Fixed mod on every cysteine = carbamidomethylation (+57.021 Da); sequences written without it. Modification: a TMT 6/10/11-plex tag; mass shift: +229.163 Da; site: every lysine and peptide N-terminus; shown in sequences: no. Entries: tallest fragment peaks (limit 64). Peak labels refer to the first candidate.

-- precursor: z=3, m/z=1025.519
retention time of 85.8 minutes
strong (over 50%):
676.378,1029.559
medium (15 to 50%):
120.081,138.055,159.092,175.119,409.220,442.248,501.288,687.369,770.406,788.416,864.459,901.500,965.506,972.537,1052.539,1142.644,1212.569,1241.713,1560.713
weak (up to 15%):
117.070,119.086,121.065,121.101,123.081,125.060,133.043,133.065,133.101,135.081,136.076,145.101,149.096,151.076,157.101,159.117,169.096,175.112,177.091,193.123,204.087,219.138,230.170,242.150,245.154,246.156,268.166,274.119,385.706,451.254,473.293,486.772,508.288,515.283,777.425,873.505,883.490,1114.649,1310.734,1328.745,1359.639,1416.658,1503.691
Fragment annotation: 120.081 [immonium F]; 133.043 [immonium C(cam)]; 136.076 [immonium Y]; 159.092 [immonium W]; 169.096 [internal PA]; 175.119 [y1]; 230.170 [tag ion]; 242.150 [internal LAG]; 246.156 [y2]; 268.166 [internal PAV]; 274.119 [internal SW]; 409.220 [y3]; 473.293 [a3]; 501.288 [b3]; 508.288 [y4]; 676.378 [y6]; 687.369 [b4]; 770.406 [b5-H2O]; 777.425 [y7]; 788.416 [b5]; 864.459 [y8]; 873.505 [a6]; 883.490 [b6-H2O]; 901.500 [b6]; 965.506 [y9]; 972.537 [b7]; 1029.559 [b8]; 1052.539 [y10]; 1114.649 [a9]; 1142.644 [b9]; 1212.569 [y11]; 1241.713 [b10]; 1310.734 [b11-H2O]; 1328.745 [b11]; 1359.639 [y12]; 1416.658 [y13]; 1503.691 [y14]; 1560.713 [y15]
Candidate: DGVWTLAGIVSWGSGFCSTSTPAVYAR
Reliability: very strong, 99%
Other contenders: none
Modifications: only the fixed ones
Formula: C136[13C]4H209N34[15N]O41S
Theoretical neutral mass: 3073.5170 Da
Intensity explained: 78%
Cleavages seen: 23 of 26
Organism: Mus musculus
Observed mass: 3073.535 Da

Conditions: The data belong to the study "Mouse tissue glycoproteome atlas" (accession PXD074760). Organism: Mus musculus. RIPA lysis, acetone precipitation, reduction/alkylation, trypsin digestion, TMT11plex labelling per tissue (5 male, 5 female, pooled reference), ZIC-HILIC glycopeptide enrichment; nanoLC on Aurora column, Orbitrap Exploris 240, positive DDA, stepped HCD for glycopeptides. Experimental condition: strain: C57BL/6N; material: small intestine; extract: glycopeptide enriched (ZIC-HILIC); sex: 5 male and 5 female mice plus pooled reference in one TMT set. Cleaved with trypsin. Spectra were recorded on Orbitrap Exploris 240 using HCD fragmentation.